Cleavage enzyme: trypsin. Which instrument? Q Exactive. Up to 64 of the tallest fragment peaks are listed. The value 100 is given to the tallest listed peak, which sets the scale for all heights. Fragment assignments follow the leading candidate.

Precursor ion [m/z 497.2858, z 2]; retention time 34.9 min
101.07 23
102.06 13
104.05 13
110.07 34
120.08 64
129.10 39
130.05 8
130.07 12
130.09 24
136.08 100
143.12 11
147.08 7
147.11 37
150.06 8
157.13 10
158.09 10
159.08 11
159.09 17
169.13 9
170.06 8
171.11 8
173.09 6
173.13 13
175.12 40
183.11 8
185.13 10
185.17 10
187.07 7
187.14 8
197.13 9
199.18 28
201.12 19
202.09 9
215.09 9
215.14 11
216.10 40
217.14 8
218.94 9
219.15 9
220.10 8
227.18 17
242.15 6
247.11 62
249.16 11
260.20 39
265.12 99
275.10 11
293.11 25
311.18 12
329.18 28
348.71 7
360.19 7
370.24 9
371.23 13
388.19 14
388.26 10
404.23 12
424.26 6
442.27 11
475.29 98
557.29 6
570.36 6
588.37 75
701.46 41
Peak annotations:
147.11 y1 +K
260.20 y2 +L
388.26 y3 +Q
475.29 y4 +S
588.37 y5 +L
701.46 y6 +L
293.11 b2 +EY
129.10 y1-H2O
130.09 y1-NH3
370.24 y3-H2O
371.23 y3-NH3
570.36 y5-H2O
275.10 b2-H2O
388.19 b3-H2O
102.06 a1
265.12 a2
173.13 LS-CO internal
183.11 LS-H2O internal
199.18 LL-CO internal
201.12 LS internal
216.10 SQ internal
227.18 LL internal
242.15 QL internal
329.18 LSQ internal
442.27 LLSQ internal
101.07 imm Q
136.08 imm Y
Candidate: EYLLSQLK, probability 0.99
Mods: none
Chemical formula: C46H76N10O14
Precursor error: +2.8 ppm
Bonds covered: 6 of 7
Stretches of unproven order: E1-Y2